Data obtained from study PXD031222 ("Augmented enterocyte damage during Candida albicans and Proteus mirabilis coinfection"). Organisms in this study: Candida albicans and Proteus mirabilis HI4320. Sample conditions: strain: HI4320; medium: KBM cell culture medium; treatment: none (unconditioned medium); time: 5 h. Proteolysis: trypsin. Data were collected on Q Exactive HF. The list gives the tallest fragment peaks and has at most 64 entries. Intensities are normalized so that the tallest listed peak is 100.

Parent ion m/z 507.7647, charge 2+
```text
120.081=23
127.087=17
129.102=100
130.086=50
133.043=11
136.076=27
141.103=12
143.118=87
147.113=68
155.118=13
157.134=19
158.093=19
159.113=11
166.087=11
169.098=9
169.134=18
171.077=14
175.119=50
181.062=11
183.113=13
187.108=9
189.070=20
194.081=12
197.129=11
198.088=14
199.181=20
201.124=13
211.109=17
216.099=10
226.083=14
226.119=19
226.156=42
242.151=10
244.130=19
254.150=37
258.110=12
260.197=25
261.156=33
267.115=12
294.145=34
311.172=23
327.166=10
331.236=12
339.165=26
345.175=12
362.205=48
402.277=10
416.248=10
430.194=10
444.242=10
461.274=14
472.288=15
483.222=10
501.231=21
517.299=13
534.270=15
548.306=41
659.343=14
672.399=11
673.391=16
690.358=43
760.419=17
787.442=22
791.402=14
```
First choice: [Gln->pyro-Glu]-QNLQSVTNK
P(correct): 99%
Competing matches: n/a
Formula: C42H71N13O16; Matched intensity: 34%; Protein's organism: Proteus mirabilis
Peaks accounted for: 129.10 [y(1)-H2O], 130.09 [y(1)-NH3], 147.11 [y(1)], 198.09 [a(2)], 226.08 [b(2)], 244.13 [y(2)-NH3], 261.16 [y(2)], 311.17 [a(3)], 339.17 [b(3)], 345.18 [y(3)-NH3], 362.21 [y(3)], 444.24 [y(4)-NH3], 461.27 [y(4)], 548.31 [y(5)], 659.34 [y(6)-NH3]